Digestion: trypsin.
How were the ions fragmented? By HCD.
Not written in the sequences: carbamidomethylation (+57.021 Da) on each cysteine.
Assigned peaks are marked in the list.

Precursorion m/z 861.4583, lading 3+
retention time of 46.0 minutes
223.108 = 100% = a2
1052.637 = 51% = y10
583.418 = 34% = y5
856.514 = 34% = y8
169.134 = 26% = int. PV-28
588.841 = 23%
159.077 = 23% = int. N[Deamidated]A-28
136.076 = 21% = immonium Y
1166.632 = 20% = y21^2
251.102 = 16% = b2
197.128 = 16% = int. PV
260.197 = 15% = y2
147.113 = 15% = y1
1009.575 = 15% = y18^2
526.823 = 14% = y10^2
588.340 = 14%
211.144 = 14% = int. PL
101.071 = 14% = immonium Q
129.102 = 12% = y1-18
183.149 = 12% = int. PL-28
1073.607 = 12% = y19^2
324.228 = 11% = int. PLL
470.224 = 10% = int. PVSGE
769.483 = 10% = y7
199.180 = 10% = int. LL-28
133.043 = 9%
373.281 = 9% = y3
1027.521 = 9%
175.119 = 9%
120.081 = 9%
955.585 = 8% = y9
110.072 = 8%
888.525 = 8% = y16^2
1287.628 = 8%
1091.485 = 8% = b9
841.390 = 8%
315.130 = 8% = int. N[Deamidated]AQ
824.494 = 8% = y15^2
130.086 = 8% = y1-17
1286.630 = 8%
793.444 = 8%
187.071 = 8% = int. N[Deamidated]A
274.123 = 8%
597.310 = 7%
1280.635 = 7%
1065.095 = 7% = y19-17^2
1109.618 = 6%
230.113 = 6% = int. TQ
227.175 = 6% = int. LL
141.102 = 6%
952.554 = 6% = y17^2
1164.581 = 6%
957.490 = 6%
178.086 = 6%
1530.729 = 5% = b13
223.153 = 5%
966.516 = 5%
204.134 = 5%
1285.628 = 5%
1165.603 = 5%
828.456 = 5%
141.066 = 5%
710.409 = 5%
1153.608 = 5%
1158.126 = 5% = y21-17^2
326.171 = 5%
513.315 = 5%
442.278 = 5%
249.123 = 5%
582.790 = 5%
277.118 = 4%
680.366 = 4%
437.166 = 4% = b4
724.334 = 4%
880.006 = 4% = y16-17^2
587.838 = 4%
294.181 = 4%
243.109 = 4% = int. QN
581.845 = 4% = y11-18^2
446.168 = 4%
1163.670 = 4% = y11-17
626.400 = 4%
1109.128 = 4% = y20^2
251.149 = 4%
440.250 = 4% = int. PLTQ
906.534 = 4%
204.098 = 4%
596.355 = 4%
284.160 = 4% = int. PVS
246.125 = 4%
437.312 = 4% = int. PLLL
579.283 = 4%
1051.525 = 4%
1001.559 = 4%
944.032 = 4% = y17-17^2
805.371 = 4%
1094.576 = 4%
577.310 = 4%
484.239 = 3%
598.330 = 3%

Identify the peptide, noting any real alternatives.
SYN[Deamidated]AQNQQRPLTQPVSGEPLLLK, fairly high

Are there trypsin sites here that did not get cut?
Count: 0.

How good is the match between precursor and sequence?
The deviation from the calculated m/z of 861.4573 is +1.2 ppm.